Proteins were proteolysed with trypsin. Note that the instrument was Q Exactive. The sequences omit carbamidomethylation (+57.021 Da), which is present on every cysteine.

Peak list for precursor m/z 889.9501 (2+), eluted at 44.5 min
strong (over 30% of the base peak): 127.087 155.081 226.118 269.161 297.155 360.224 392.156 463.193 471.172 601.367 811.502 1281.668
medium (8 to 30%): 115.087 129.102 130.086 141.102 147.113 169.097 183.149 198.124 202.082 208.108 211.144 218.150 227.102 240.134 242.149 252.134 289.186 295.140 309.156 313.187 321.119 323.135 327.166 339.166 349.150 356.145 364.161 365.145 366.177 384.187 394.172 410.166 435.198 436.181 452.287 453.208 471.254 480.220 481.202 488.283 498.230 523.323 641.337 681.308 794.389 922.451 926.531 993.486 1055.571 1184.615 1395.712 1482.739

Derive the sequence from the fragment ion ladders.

A precursor at m/z 889.9501 with charge 2+ means a neutral mass of 1777.886 Da.

Take water plus a proton (19.018) as the start and read the y series from the C-terminus:
y1 147.113: +128.095 = K
y2 218.150: +71.037 = A
y3 289.186: +71.036 = A
y4 360.224: +71.038 = A
y5 488.283: +128.059 = Q
y6 601.367: +113.084 = L/I
y8 811.502: +210.135 = a gap that fits L/I + P (order open)
y9 926.531: +115.029 = D
y10 1055.571: +129.040 = E
y11 1184.615: +129.044 = E
y12 1281.668: +97.053 = P
y13 1395.712: +114.044 = N
y14 1482.739: +87.027 = S
Step from the final y ion to the whole peptide (MH+): 296.15 = a gap (residues unknown)

b series, read from the N-terminus, beginning at a proton (1.007):
b2 155.081: +154.074 = a gap that fits G + P (order open)
b3 226.118: +71.037 = A
b4 297.155: +71.037 = A
b5 384.187: +87.032 = S
b6 498.230: +114.043 = N

These singly charged ions give only part of the sequence: (154.074 Da)AASNPEED(210.135 Da)LQAAAK. Any L could be I.

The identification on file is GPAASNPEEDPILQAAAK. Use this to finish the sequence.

GP weighs 154.074, for the gap of 154.074.
PI weighs 210.137, for the gap of 210.135.
Total: 1777.885 Da calculated, 1777.886 Da from the precursor.

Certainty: near certain, 99%
Annotation:
a2 127.087
y1-H2O 129.102
y1-NH3 130.086
internal-PA-CO 141.102
y1 147.113
b2 155.081
internal-PA 169.097
internal-PI-CO 183.149
a3 198.124
internal-SN 202.082
b3-H2O 208.108
internal-PI 211.144
y2 218.150
b3 226.118
internal-PE 227.102
internal-PAA 240.134
internal-LQ 242.149
a4 269.161
y3 289.186
b4 297.155
internal-LQA 313.187
internal-PAAS 327.166
internal-PEE 356.145
y4 360.224
b5-H2O 366.177
b5 384.187
internal-PILQ 452.287
internal-PEED 471.172
y5-NH3 471.254
b6-H2O 480.220
b6-NH3 481.202
y5 488.283
b6 498.230
internal-PILQA 523.323
y6 601.367
y12++ 641.337
internal-PEEDPI 681.308
y8 811.502
y9 926.531
y10 1055.571
y11 1184.615
y12 1281.668
y13 1395.712
y14 1482.739